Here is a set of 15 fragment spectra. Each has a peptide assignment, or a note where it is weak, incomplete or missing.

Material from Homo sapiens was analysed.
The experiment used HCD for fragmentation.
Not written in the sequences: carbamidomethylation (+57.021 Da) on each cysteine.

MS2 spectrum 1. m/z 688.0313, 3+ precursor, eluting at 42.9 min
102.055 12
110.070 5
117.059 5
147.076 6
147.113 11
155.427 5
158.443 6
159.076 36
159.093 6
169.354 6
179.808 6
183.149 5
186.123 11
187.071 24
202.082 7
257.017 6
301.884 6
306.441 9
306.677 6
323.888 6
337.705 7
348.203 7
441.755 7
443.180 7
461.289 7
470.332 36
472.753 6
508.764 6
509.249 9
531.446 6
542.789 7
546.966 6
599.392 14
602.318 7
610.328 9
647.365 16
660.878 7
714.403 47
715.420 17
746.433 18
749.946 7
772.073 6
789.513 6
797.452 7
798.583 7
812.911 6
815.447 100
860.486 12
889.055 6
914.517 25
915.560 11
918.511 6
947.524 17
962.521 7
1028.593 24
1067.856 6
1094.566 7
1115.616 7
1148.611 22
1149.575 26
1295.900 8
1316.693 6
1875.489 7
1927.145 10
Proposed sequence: (carb)-EPLHIINSSNVTDEPLLK (highly likely)
Chemical formula: C90H148N24O31
Precursor mass error: -1.0 ppm
Measured neutral mass: 2061.072 Da
Residues the ladder does not order: E1-I6, N7-S8, S9-N10, D13-E14, P15-L17
Ion assignments:
815.45,y7
714.40,y6
470.33,y4
914.52,y8
746.43,b6
102.06,imm(E)
147.11,y1
509.25,b9-NH3²⁺
348.20,int PLH
461.29,int PLHI
443.18,int TDEP
797.45,y7-H2O
1115.62,y10
1316.69,y12
508.76,b9-H2O²⁺
110.07,imm(H)

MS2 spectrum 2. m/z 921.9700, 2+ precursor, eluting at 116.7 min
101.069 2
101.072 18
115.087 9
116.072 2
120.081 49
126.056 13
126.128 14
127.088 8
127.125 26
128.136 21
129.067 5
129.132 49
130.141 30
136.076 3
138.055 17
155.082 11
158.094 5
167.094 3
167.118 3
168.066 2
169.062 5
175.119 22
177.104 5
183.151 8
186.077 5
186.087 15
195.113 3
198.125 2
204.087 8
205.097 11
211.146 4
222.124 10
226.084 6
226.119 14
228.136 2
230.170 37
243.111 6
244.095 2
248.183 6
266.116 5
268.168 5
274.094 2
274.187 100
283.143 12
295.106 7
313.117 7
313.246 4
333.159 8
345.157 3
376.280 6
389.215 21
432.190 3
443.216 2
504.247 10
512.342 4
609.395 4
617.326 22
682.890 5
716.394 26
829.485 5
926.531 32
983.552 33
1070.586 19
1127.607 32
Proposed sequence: (ac)-NARFGQGSGPIVLDDVR (highly likely)
Chemical formula: C79H127N25O26
Precursor mass error: -7.0 ppm
Measured neutral mass: 1841.925 Da
Residues the ladder does not order: N1-Q6
Ion assignments:
274.19,y2
120.08,imm(F)
983.55,y9
1127.61,y11
926.53,y8
716.39,y6
175.12,y1
617.33,y5
389.22,y3
1070.59,y10
101.07,imm(Q)
186.09,int GQ
205.10,int FG
155.08,int GP
504.25,y4
183.15,int PI-CO
333.16,int FGQ
127.09,int GP-CO
243.11,int GQG
177.10,int FG-CO
829.49,y7
158.09,y1-NH3
129.07,a1
268.17,int GPI
211.15,int PI
443.22,int VLDD

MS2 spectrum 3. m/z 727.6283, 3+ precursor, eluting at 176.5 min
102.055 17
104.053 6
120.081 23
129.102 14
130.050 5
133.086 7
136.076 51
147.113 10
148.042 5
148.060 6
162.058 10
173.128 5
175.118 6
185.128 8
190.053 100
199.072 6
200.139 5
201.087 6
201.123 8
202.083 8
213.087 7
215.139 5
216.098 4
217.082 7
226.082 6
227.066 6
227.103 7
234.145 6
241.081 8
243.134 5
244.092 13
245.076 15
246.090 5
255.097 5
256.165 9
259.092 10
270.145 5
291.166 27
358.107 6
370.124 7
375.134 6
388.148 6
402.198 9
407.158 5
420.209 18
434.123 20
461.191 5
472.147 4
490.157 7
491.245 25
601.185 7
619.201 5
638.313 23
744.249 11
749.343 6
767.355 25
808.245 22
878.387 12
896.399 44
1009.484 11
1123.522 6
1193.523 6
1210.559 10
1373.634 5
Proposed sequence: (ac)-M(ox)EDMNEYSNIEEFAEGSK (almost certain)
Chemical formula: C90H133N21O38S2
Precursor mass error: +3.2 ppm
Measured neutral mass: 2179.863 Da
Residues the ladder does not order: E2-D3, M4-E6
Ion assignments:
190.05,b1
136.08,imm(Y)
896.40,y8
291.17,y3
767.36,y7
491.25,y5
638.31,y6
120.08,imm(F)
808.25,b6
434.12,b3
420.21,y4
102.06,imm(E)
245.08,int ED
129.10,y1-H2O
244.09,int NE
878.39,y8-H2O
1009.48,y9
744.25,b6-CH4SO
259.09,int EE
162.06,a1
1210.56,y11
147.11,y1
402.20,y4-H2O
202.08,int SN
241.08,int EE-H2O
217.08,int ED-CO
490.16,int EDMN
370.12,b3-CH4SO
201.09,int AE
1123.52,y10
104.05,imm(M)
227.07,int ED-H2O
234.15,y2
375.13,int MNE
749.34,y7-H2O
226.08,int NE-H2O
1193.52,y11-NH3
407.16,int NEY
255.10,b2-CH4SO
243.13,int IE
215.14,int IE-CO
246.09,int MN
216.10,int NE-CO

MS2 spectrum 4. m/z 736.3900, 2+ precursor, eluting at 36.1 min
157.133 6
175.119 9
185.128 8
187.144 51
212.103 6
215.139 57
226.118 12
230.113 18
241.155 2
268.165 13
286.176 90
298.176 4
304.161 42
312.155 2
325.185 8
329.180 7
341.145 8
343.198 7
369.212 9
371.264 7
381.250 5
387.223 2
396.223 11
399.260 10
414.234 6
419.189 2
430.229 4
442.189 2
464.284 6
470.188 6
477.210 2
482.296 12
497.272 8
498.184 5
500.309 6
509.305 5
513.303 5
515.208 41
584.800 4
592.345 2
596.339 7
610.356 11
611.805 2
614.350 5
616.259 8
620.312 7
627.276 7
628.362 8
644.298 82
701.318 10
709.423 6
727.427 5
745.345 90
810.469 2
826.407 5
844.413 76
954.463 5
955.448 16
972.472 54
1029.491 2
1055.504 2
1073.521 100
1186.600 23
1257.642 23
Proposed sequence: TLALTQVTPQDER (almost certain)
Chemical formula: C62H106N18O23
Precursor mass error: -1.6 ppm
Measured neutral mass: 1470.765 Da
Residues the ladder does not order: T1-L2, P9-Q10
Ion assignments:
1073.52,y9
286.18,b3
745.35,y6
644.30,y5
844.41,y7
215.14,b2
972.47,y8
187.14,a2
304.16,y2
1186.60,y10
1257.64,y11
230.11,int TQ
955.45,y8-NH3
268.17,b3-H2O
482.30,b5-H2O
226.12,int PQ
610.36,b6-H2O
399.26,b4
175.12,y1
628.36,b6
341.15,int PQD
185.13,int LA
325.19,int LTQ-H2O
329.18,int TQV
371.26,a4
627.28,y5-NH3
343.20,int LTQ
157.13,int LA-CO
500.31,b5
414.23,int ALTQ
470.19,int PQDE
709.42,b7-H2O
212.10,int TQ-H2O
381.25,b4-H2O
954.46,y8-H2O
826.41,y7-H2O
727.43,b7
298.18,int VTP
584.80,y10-H2O²⁺
430.23,int TQVT
810.47,b8-H2O
1055.50,y9-H2O
442.19,int TPQD
419.19,y3

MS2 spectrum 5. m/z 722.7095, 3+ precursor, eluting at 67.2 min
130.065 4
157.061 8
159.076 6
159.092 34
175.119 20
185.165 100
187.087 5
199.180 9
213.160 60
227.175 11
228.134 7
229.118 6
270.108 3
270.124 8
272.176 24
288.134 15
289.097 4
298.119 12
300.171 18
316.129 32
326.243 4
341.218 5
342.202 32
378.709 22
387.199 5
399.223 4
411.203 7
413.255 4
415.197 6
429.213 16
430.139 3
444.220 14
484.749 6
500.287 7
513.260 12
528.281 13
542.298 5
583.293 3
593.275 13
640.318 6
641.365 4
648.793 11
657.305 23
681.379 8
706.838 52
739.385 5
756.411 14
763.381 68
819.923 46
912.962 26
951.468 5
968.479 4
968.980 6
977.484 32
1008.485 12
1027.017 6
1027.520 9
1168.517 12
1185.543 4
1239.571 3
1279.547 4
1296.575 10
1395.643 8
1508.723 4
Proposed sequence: LVEWIIVQCGPDVGRPDRG (almost certain)
Chemical formula: C95H152N28O28S
Precursor mass error: +0.7 ppm
Measured neutral mass: 2165.107 Da
Residues the ladder does not order: P11-D12, V13-R15, P16-G19
Ion assignments:
185.17,a2
763.38,y14²⁺
213.16,b2
706.84,y13²⁺
819.92,y15²⁺
159.09,imm(W)
316.13,int EW
977.48,y17²⁺
342.20,b3
912.96,y16²⁺
272.18,int WI-CO
657.31,y12²⁺
378.71,y7²⁺
300.17,int WI
429.21,int EWI
288.13,int EW-CO
444.22,y4
756.41,y7
593.28,y11²⁺
528.28,b4
1168.52,y11-NH3
1008.49,y10-NH3
513.26,y10²⁺
298.12,int EW-H2O
227.18,int II
648.79,y12-NH3²⁺
1296.58,y12-NH3
1027.52,y18²⁺ M+1
199.18,int II-CO
1395.64,y13-NH3
228.13,int VQ
411.20,int EWI-H2O
500.29,a4
415.20,int VEW
229.12,int VE
640.32,y6-NH3
1027.02,y18²⁺
484.75,y9²⁺
341.22,int IVQ
951.47,y9-NH3
542.30,int EWII
739.39,y7-NH3
413.26,int WII
641.37,b5
1508.72,y14-NH3
289.10,int QC
326.24,int IIV
1185.54,y11
430.14,int CGPD
583.29,y5-NH3
270.11,int GPD

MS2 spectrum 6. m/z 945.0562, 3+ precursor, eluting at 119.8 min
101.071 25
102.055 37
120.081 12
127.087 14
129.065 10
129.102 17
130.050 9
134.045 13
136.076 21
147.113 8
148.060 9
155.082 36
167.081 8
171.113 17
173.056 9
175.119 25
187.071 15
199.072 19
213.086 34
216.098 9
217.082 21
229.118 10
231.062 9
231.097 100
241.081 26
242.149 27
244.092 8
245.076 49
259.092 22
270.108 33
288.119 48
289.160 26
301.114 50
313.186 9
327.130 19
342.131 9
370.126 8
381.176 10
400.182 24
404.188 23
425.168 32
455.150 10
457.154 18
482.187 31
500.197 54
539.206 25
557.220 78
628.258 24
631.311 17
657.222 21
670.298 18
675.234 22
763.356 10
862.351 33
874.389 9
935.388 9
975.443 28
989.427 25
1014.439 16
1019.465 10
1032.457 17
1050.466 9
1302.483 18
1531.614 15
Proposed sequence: GGGGDMAEPSEAGDAPPDDGPPGELGPDGPD (highly likely)
Chemical formula: C115H169N31O51S
Precursor mass error: +5.8 ppm
Measured neutral mass: 2832.147 Da
Residues the ladder does not order: G1-E8, P9-A15, P16-G20, P21-E24, P27-D28
Ion assignments:
231.10,y2
557.22,y6
500.20,y5
288.12,y3
102.06,imm(E)
213.09,y2-H2O
270.11,y3-H2O
425.17,int PPDD
482.19,y5-H2O
539.21,y6-H2O
675.23,b8
657.22,b8-H2O
327.13,int GPDG
1302.48,b15
457.15,b6-H2O
670.30,y7
1032.46,y11-H2O
134.05,y1
381.18,int DAPP
1050.47,y11
244.09,int AGD
Likely co-fragmented peptide: VAAAPDEDLDGDDEDDAEDENNIDNR, 3+, precursor 944.72. Ions: b2 171.11, y1 175.12, b3 242.15, y2 289.16, b4 313.19, y3 404.19, y5 631.31, y8 989.43

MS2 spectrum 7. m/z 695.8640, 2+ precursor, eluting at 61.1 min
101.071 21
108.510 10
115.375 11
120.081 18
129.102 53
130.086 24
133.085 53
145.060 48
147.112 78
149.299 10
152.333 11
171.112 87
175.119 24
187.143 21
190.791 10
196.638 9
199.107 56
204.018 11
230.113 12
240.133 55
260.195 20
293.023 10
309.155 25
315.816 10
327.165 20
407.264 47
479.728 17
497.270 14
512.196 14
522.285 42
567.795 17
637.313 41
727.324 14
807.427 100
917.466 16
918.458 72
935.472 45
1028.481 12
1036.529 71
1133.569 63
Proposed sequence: (carb)-TLPTQGIDDFLK (almost certain)
Chemical formula: C62H99N15O21
Precursor mass error: -0.4 ppm
Measured neutral mass: 1389.713 Da
Residues the ladder does not order: G6-I7
Ion assignments:
807.43,y7
171.11,int GI
147.11,y1
918.46,y8-NH3
1036.53,y9
1133.57,y10
199.11,int PT
240.13,b2-H2O
129.10,y1-H2O
145.06,b1
407.26,y3
935.47,y8
522.29,y4
637.31,y5
309.16,int PTQ-H2O
130.09,y1-NH3
101.07,imm(Q)
327.17,int PTQ
260.20,y2
120.08,imm(F)
917.47,y8-H2O
497.27,int PTQGI
230.11,int TQ

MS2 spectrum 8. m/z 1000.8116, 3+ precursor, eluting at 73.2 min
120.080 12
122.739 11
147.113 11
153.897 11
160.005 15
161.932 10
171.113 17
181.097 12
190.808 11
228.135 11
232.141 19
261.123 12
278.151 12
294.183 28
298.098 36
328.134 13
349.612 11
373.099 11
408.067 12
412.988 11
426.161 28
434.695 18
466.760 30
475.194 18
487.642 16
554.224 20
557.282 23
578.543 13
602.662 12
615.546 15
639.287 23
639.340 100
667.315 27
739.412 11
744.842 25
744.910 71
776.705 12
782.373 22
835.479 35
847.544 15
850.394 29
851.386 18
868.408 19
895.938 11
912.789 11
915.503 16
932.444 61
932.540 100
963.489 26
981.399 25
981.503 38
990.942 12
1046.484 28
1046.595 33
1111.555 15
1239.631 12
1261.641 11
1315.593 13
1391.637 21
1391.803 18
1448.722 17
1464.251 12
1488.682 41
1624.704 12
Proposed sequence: CHQQLNSLPTM(ox)EGPPTFNPPVPYFGR (about even)
Measured neutral mass: 2999.413 Da
Ion assignments:
639.34,y5
298.10,b2
466.76,y8²⁺
426.16,b3
667.32,b5
554.22,b4
232.14,y2
434.70,b7²⁺
120.08,imm(F)

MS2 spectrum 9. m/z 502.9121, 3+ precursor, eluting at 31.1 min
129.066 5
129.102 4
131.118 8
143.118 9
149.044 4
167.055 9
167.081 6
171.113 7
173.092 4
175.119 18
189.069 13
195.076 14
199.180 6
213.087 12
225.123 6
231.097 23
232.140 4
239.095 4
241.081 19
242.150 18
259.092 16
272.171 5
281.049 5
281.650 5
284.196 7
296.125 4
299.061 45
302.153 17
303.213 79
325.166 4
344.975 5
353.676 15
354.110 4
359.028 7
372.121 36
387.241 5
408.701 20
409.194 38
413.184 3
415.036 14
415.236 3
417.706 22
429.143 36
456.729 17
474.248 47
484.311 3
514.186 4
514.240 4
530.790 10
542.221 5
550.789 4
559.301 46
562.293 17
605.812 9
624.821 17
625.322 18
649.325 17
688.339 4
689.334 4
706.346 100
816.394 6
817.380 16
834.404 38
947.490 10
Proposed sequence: EEMGLLQGSSGDKR (almost certain)
Chemical formula: C60H103N19O24S
Precursor mass error: +0.0 ppm
Measured neutral mass: 1505.714 Da
Residues the ladder does not order: S10-D12
Ion assignments:
706.35,y7
303.21,y2
474.25,y9²⁺
559.30,y11²⁺
834.40,y8
409.19,y8-NH3²⁺
372.12,b3-H2O
429.14,b4-H2O
231.10,a2
417.71,y8²⁺
408.70,y8-H2O²⁺
241.08,b2-H2O
242.15,int LQ
625.32,y12²⁺ M+1
175.12,y1
562.29,y5
624.82,y12²⁺
302.15,int MGL
649.33,y6
817.38,y8-NH3
259.09,b2
353.68,y7²⁺
189.07,int MG
947.49,y9
530.79,y10²⁺
143.12,int GL-CO
284.20,int GLL
171.11,int GL
816.39,y8-H2O
281.65,y5²⁺
542.22,b5-H2O
688.34,y7-H2O
325.17,y6²⁺
550.79,y11-NH3²⁺
415.24,int MGLL

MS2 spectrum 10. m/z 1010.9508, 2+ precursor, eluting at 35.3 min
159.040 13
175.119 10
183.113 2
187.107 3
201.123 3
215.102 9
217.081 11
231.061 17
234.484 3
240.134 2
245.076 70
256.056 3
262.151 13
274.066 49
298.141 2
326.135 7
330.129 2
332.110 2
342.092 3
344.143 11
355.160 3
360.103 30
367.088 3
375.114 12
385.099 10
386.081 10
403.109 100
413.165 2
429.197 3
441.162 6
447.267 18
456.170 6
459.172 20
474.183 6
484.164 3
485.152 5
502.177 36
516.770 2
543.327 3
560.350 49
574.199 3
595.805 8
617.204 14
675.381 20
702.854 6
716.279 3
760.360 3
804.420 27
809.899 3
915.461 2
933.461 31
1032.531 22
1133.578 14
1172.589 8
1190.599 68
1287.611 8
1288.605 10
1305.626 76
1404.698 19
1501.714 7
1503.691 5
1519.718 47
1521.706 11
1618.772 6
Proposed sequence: (carb)-DDEVDVDGTVEEDLGKSR (almost certain)
Chemical formula: C80H129N23O38
Precursor mass error: +0.1 ppm
Measured neutral mass: 2019.887 Da
Residues the ladder does not order: G15-K16
Ion assignments:
403.11,b3
1305.63,y12
245.08,int DE
1190.60,y11
560.35,y5
274.07,b2
1519.72,y14
502.18,b4
933.46,y8
804.42,y7
1032.53,y9
675.38,y6
459.17,int DEVD
1404.70,y13
447.27,y4
617.20,b5
1133.58,y10
262.15,y2
159.04,b1
375.11,a3
217.08,int DE-CO
344.14,int DEV
1288.61,y12-NH3
175.12,y1
385.10,b3-H2O
215.10,int VD
595.81,y11²⁺
1172.59,y11-H2O
1287.61,y12-H2O
1501.71,y14-H2O
326.14,int DEV-H2O
702.85,y13²⁺
474.18,a4
716.28,b6
760.36,y14²⁺
484.16,b4-H2O
187.11,int VD-CO
429.20,int VDVD
256.06,b2-H2O
201.12,int TV
543.33,y5-NH3
809.90,y15²⁺
330.13,int DVD
516.77,y9²⁺
183.11,int TV-H2O

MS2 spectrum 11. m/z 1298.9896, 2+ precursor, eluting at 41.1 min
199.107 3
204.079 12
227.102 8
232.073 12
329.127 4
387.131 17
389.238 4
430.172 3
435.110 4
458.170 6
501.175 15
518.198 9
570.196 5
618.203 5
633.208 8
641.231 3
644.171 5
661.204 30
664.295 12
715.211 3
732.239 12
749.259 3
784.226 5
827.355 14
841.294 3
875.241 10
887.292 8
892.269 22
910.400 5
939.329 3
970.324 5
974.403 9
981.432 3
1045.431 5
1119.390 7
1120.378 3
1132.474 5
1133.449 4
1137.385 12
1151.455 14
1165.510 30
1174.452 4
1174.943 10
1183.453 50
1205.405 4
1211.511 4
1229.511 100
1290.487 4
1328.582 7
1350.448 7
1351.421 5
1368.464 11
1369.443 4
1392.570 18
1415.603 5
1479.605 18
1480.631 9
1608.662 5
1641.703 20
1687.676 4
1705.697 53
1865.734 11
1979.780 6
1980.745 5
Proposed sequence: CAPECNCPESYPSAM(ox)YCDELK (almost certain)
Chemical formula: C105H157N27O40S5
Precursor mass error: -1.5 ppm
Measured neutral mass: 2595.965 Da
Residues the ladder does not order: C1-A2, C17-D18, E19-K21
Ion assignments:
1229.51,y10
1705.70,y14
1183.45,y19²⁺
661.20,int PECNC
1165.51,y10-CH4SO
892.27,b7
1641.70,y14-CH4SO
1479.61,y12
1392.57,y11
387.13,int PEC
501.18,int PECN
1151.46,y19-CH4SO²⁺
827.36,y6
232.07,b2
664.30,y5
204.08,a2
732.24,b6
1865.73,y15
1368.46,b11
875.24,b7-NH3
1174.94,y19-NH3²⁺
974.40,y7
227.10,int PE
1350.45,b11-H2O
1328.58,y11-CH4SO
458.17,b4
1979.78,y16
1132.47,y9
1045.43,y8
1351.42,b11-NH3
618.20,b5
1415.60,y12-CH4SO
910.40,y7-CH4SO
1608.66,y13
435.11,int CNC
1687.68,y14-H2O
1205.41,b10
1174.45,y19-H2O²⁺
1290.49,parent-NH3²⁺
329.13,b3
1211.51,y10-H2O
389.24,y3
715.21,b6-NH3
199.11,int PE-CO
430.17,a4
981.43,y8-CH4SO

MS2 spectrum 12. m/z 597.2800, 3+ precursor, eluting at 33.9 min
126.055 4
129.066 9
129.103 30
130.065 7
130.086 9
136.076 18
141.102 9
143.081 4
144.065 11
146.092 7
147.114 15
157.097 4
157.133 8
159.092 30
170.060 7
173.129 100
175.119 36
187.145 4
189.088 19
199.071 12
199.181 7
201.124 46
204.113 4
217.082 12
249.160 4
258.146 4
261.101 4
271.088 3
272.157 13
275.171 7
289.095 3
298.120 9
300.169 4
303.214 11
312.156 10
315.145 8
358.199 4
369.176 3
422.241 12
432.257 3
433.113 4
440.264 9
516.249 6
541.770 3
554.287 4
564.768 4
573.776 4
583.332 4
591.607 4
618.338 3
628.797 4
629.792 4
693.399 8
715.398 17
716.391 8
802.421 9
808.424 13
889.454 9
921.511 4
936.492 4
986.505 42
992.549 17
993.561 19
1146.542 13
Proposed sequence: DTLWQCPSSPWEKR (almost certain)
Chemical formula: C79H116N22O24S
Precursor mass error: -4.0 ppm
Measured neutral mass: 1788.818 Da
Residues the ladder does not order: D1-T2, L3-W4
Ion assignments:
986.51,y8
175.12,y1
159.09,imm(W)
189.09,a2
715.40,y5
1146.54,y9
199.07,b2-H2O
217.08,b2
303.21,y2
312.16,b3-H2O
889.45,y7
802.42,y6
516.25,b4
573.78,y9²⁺
628.80,y10-H2O²⁺
358.20,y5²⁺
591.61,parent-NH3³⁺
564.77,y9-H2O²⁺
369.18,int PSSP
432.26,y3
618.34,y4

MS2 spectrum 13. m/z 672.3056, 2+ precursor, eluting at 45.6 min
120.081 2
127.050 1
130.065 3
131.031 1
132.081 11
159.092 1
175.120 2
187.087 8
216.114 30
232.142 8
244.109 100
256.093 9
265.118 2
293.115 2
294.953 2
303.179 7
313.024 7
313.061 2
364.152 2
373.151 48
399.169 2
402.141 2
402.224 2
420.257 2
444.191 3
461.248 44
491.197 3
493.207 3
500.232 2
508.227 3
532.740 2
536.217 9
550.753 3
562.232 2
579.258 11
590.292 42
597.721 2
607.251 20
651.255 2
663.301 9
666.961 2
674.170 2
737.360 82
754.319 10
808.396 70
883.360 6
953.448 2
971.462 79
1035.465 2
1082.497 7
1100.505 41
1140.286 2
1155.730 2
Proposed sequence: GWEYAFEGTAGR (almost certain)
Chemical formula: C61H82N16O19
Precursor mass error: +1.8 ppm
Measured neutral mass: 1342.597 Da
Residues the ladder does not order: G1-W2, G8-T9
Ion assignments:
244.11,b2
737.36,y7
971.46,y9
808.40,y8
373.15,b3
461.25,y5
590.29,y6
1100.51,y10
216.11,a2
607.25,b5
579.26,a5
754.32,b6
536.22,b4
663.30,parent-H2O²⁺
232.14,y2
303.18,y3
1082.50,y10-H2O
883.36,b7
550.75,y10²⁺
953.45,y9-H2O
265.12,int EY-CO
293.12,int EY
364.15,int EYA
120.08,imm(F)
175.12,y1
159.09,imm(W)

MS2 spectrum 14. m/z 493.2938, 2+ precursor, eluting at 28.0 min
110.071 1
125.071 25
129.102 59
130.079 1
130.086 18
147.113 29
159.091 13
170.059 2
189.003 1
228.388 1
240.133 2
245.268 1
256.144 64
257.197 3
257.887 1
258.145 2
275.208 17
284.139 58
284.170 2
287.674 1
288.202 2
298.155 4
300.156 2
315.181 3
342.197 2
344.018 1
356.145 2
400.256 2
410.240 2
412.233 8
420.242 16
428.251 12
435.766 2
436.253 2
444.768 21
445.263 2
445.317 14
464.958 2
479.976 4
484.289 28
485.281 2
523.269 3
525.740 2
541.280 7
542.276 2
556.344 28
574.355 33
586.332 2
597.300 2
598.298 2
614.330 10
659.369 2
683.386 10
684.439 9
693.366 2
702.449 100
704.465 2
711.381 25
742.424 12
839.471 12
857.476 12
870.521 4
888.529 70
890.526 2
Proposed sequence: PWKEGIKK (almost certain)
Chemical formula: C47H76N12O11
Precursor mass error: -2.6 ppm
Measured neutral mass: 984.573 Da
Residues the ladder does not order: none
Ion assignments:
702.45,y6
888.53,y7
256.14,a2
129.10,y1-H2O
284.14,b2
574.36,y5
147.11,y1
556.34,y5-H2O
484.29,parent-H2O²⁺
711.38,b6
444.77,y7²⁺
130.09,y1-NH3
275.21,y2
420.24,b7²⁺
445.32,y4
159.09,imm(W)
428.25,int KEGI
839.47,b7
683.39,a6
684.44,y6-H2O
412.23,b3
541.28,b4
870.52,y7-H2O
315.18,int WK
257.20,y2-H2O
523.27,b4-H2O
693.37,b6-H2O
598.30,b5
436.25,y7-NH3²⁺
435.77,y7-H2O²⁺
240.13,int KE-H2O
300.16,int EGI
258.15,int KE

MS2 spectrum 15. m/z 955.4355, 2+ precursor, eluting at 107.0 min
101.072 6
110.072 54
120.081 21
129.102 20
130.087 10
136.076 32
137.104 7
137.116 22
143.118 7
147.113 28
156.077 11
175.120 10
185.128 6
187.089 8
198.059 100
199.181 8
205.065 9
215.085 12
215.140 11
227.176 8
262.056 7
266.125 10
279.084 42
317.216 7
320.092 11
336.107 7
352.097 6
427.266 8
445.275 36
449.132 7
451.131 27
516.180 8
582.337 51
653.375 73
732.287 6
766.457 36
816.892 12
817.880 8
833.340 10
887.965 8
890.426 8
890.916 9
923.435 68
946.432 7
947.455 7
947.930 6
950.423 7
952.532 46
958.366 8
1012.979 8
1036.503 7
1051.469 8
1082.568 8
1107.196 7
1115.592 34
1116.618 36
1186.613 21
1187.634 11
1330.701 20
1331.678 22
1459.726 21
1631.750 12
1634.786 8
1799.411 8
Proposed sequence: MM(ox)GDEGSAYWIAHQAVK (more likely than not); alternatively M(ox)MGDEGSAYWIAHQAVK (less likely)
Measured neutral mass: 1908.856 Da
Ion assignments for the leading candidate:
653.38,y6
923.44,parent-CH4SO²⁺
110.07,imm(H)
582.34,y5
952.53,y8
279.08,b2
445.28,y4
766.46,y7
1115.59,y9
136.08,imm(Y)
147.11,y1
451.13,b4
1459.73,y13
1330.70,y12
129.10,y1-H2O
1631.75,y15
215.09,b2-CH4SO
320.09,int M(ox)GD
266.13,int HQ
130.09,y1-NH3
205.07,int M(ox)G
516.18,b5-CH4SO
427.27,y4-H2O
449.13,int M(ox)GDE
336.11,b3
946.43,parent-H2O²⁺
317.22,y3
185.13,int IA
101.07,imm(Q)